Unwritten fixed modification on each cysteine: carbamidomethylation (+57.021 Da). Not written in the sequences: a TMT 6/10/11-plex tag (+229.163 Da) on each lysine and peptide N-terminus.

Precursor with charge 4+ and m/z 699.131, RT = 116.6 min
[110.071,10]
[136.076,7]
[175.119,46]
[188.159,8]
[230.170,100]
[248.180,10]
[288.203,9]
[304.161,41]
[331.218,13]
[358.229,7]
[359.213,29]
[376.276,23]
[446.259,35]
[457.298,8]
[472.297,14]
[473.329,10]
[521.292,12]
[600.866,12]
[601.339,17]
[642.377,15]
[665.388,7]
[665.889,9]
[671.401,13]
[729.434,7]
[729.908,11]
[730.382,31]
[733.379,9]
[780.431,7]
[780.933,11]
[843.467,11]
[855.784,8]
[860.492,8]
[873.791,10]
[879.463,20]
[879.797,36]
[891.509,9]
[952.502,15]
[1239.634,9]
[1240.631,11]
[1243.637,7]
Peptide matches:
* EIEEIKEETVEDTKEER (confident, 99%)
PTMs: only the fixed ones
Calculated monoisotopic mass: 2792.4900 Da
Explained intensity: 61%
Cleavages seen: 12 of 16
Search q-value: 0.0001
From protein: High mobility group nucleosome binding domain 5 (HMGN5, A0A287A617)
Protein positions: 96-112
Precursor neutral mass: 2792.495 Da
Peak identities:
230.170,cleaved tag
175.119,y(1)
304.161,y(2)
446.259,y(5)^2
730.382,b(4)
359.213,b(1)
601.339,b(3)
472.297,b(2)
331.218,a(1)
600.866,b(6)^2
843.467,b(5)
729.908,b(8)^2
780.933,b(9)^2+i
891.509,y(5)
665.889,b(7)^2+i
729.434,internal-EEIK
780.431,b(9)^2
665.388,b(7)^2

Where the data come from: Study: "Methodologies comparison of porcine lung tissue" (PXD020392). The sample was sourced from Sus scrofa domesticus. The sample: material: lung tissue; tmt mix: control and hydrogen sulfide inhalation lung samples; fraction: fraction 4. Digestion of the proteins employed trypsin. Fragmentation: HCD; instrument: Orbitrap Fusion Lumos.